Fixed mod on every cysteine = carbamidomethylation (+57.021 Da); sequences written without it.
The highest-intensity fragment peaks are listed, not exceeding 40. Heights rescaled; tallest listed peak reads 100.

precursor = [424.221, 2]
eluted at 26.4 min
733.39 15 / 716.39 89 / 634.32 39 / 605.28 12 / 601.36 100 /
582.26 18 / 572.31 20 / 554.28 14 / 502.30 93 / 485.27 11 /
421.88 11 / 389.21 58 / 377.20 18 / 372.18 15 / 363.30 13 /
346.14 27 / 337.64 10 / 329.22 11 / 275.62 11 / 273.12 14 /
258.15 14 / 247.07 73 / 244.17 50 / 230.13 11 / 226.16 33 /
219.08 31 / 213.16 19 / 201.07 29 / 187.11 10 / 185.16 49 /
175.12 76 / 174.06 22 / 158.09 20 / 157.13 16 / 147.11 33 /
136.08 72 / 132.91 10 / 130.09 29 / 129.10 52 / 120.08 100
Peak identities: 175.12: y1 +R; 389.21: y3 +VD; 502.30: y4 +L; 601.36: y5 +V; 716.39: y6 +D; 247.07: b2 +MD; 346.14: b3 +V; 158.09: y1-NH3; 273.12: y2-NH3; 485.27: y4-NH3; 219.08: a2; 185.16: internal-VL-CO; 213.16: internal-VL
Sequence: MDVLVDR - 99%
Modified residues: none
Intensity explained: 49%
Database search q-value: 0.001

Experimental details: The enzyme used for digestion was trypsin. Instrument: Q Exactive HF, HCD.